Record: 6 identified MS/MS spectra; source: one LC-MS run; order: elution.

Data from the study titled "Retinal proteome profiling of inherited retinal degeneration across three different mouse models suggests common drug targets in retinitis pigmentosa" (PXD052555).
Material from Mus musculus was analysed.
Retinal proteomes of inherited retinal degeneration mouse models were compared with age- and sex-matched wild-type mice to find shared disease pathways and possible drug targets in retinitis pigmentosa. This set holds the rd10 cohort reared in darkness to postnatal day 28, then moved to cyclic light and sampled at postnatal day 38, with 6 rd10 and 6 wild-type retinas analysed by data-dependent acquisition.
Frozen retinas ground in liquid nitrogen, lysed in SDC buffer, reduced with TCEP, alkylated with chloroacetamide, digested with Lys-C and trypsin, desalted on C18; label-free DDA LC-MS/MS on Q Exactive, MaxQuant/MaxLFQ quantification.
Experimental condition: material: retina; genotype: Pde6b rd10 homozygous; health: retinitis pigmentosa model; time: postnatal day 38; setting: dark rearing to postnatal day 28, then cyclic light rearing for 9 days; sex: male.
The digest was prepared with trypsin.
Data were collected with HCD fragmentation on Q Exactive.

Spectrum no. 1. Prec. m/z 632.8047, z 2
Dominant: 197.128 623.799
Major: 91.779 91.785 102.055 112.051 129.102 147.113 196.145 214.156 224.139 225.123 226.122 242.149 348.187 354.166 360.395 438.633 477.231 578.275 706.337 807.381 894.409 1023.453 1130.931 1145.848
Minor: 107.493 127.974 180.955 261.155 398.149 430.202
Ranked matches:
  QLESTQTESNK (prob. 0.99)
Modifications: none
Calculated mass: 1263.5943 Da
Precursor mass error: +0.5 ppm
Share of listed intensity explained: 62%
Cleavages seen: 9 of 10
Organism: Mus musculus
Peak identities:
147.11 y1
261.16 y2
348.19 y3
477.23 y4
578.28 y5
706.34 y6
807.38 y7
894.41 y8
1023.45 y9
242.15 b2
129.10 y1-H2O
224.14 b2-H2O
225.12 b2-NH3
354.17 b3-NH3
214.16 a2
623.80 p-H2O++
102.06 E immonium

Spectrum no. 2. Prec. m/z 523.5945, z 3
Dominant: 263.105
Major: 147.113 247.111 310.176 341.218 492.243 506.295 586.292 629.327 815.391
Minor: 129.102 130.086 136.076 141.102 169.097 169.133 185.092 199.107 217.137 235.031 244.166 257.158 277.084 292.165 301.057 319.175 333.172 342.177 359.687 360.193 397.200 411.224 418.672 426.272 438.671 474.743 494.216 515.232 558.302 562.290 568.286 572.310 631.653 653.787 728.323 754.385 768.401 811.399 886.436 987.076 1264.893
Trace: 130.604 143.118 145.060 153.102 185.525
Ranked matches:
  SRSPGTPAGEGSGSPPK (prob. 0.99)
Modifications: none
Calculated mass: 1567.7590 Da
Precursor mass error: +1.7 ppm
Share of listed intensity explained: 41%
Cleavages seen: 9 of 16
Organism: Mus musculus
Peak identities:
147.11 y1
244.17 y2
341.22 y3
572.31 y6
629.33 y7
815.39 y9
886.44 y10
492.24 y11++
586.29 b6
342.18 b7++
754.39 b8
811.40 b9
129.10 y1-H2O
130.09 y1-NH3
411.22 y4-NH3
568.29 b6-H2O
333.17 b7-H2O++
397.20 b9-H2O++
558.30 a6

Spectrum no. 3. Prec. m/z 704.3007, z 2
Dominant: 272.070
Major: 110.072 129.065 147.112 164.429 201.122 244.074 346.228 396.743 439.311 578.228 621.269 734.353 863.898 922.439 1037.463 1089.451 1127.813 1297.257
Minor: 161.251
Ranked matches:
  (-17.03)-QC(+57.02)VDSTLTEEDK (prob. 0.99)
Modifications: cyclisation to pyroglutamate on the N-terminus and carbamidomethylation on C2
Calculated mass: 1406.5871 Da
Precursor mass error: -0.2 ppm
Share of listed intensity explained: 50%
Cleavages seen: 6 of 11
Peak identities:
147.11 y1
621.27 y5
734.35 y6
922.44 y8
1037.46 y9
272.07 b2
244.07 a2

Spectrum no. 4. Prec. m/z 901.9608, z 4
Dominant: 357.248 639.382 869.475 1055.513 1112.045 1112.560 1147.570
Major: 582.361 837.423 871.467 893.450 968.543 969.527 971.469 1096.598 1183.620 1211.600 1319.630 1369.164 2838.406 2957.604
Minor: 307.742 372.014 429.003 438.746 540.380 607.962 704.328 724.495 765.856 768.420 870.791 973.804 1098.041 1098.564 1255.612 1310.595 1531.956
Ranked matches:
  SLDGAAAAESTDRSPRPTSAPAIAQSQVTEGPGAPIK (prob. 0.90)
Modifications: none
Calculated mass: 3603.8129 Da
Precursor mass error: +0.3 ppm
Share of listed intensity explained: 59%
Cleavages seen: 12 of 36
Organism: Mus musculus
Peak identities:
357.25 y3
582.36 y6
639.38 y7
768.42 y8
869.48 y9
968.54 y10
1096.60 y11
1183.62 y12
971.47 b20++
1055.51 b22++
1112.05 b23++
1147.57 b24++
1211.60 b25++

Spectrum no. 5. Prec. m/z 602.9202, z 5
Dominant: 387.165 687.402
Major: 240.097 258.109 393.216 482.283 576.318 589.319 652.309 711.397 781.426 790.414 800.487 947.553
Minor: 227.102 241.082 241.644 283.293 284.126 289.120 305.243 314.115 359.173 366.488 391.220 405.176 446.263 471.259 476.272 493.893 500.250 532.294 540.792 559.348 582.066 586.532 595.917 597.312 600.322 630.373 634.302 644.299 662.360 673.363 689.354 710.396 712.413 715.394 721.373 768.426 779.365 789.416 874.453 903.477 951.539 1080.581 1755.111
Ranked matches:
  ASLHGGEPTTIIRQDLGSPEGIALDHLGR (prob. 0.90)
Modifications: none
Calculated mass: 3009.5632 Da
Precursor mass error: +0.5 ppm
Share of listed intensity explained: 27%
Cleavages seen: 9 of 28
Organism: Mus musculus
Peak identities:
482.28 y4
241.64 y4++
597.31 y5
710.40 y6
781.43 y7
391.22 y7++
951.54 y9
476.27 y9++
1080.58 y10
540.79 y10++
393.22 y11+++
652.31 b7
589.32 b12++
634.30 b7-H2O
284.13 internal-GEP

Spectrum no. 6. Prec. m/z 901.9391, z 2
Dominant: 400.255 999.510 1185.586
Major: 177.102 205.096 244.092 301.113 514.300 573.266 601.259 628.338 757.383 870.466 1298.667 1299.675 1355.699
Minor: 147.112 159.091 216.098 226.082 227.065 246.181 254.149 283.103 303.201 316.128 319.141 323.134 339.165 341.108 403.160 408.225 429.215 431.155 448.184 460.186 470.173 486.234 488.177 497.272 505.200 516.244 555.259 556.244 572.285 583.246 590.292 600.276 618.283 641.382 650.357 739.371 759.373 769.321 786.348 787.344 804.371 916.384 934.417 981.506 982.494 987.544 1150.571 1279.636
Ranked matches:
  GFNEGLWEIENNPGVK (prob. 0.99)
Modifications: none
Calculated mass: 1801.8635 Da
Precursor mass error: +0.1 ppm
Share of listed intensity explained: 83%
Cleavages seen: 14 of 15
Organism: Mus musculus
Peak identities:
147.11 y1
246.18 y2
303.20 y3
400.26 y4
514.30 y5
628.34 y6
757.38 y7
870.47 y8
999.51 y9
1185.59 y10
1298.67 y11
1355.70 y12
205.10 b2
319.14 b3
448.18 b4
505.20 b5
618.28 b6
804.37 b7
497.27 y5-NH3
739.37 y7-H2O
981.51 y9-H2O
982.49 y9-NH3
431.16 b4-NH3
488.18 b5-NH3
600.28 b6-H2O
601.26 b6-NH3
786.35 b7-H2O
787.34 b7-NH3
916.38 b8-NH3
177.10 a2
590.29 a6
216.10 internal-NE-CO
226.08 internal-NE-H2O
244.09 internal-NE
254.15 internal-PGV
283.10 internal-NEG-H2O
301.11 internal-NEG
316.13 internal-WE
429.22 internal-LWE
486.23 internal-EGLW
159.09 W immonium
1299.68 y11 M+1